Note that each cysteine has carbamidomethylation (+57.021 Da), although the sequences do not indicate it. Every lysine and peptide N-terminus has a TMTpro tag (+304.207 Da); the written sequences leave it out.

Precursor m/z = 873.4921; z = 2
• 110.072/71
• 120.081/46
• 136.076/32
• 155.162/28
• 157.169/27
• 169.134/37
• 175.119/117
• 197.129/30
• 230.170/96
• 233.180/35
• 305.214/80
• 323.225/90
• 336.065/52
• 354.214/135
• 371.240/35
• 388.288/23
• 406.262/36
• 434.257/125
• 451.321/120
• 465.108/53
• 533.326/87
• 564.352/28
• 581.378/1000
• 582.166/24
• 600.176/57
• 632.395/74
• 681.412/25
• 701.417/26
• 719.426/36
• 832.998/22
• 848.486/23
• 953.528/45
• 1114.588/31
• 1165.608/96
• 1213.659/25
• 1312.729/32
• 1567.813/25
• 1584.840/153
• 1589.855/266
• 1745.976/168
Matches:
#1 EVVSFSPDPLPVR, confident
Monoisotopic mass: 1744.9684 Da
Backbone bonds with an ion: 8 of 12
Order not fixed by the main ion series: F5-S6, P7-D8, P9-L10, P11-V12
Labelled peaks: 120.081: Imm-F | 169.134: internal PV-28 | 175.119: y1 | 197.129: internal PV | 305.214: tag ion | 354.214: y3-17 | 371.240: y3 | 406.262: a1 | 434.257: b1 | 533.326: b2 | 564.352: y5-17 | 581.378: y5 | 632.395: b3 | 701.417: b4-18 | 719.426: b4 | 848.486: b5-18 | 953.528: b6 | 1114.588: y10 | 1165.608: b8 | 1213.659: y11 | 1312.729: y12 | 1745.976: precursor

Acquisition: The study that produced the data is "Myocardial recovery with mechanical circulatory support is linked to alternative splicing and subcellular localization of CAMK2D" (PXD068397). The sample under study is from Homo sapiens. Peptides were produced with trypsin as the protease. Acquisition instrument: Q Exactive HF-X. Fragment peaks have been charge-reduced to 1+ wherever their charge could be determined.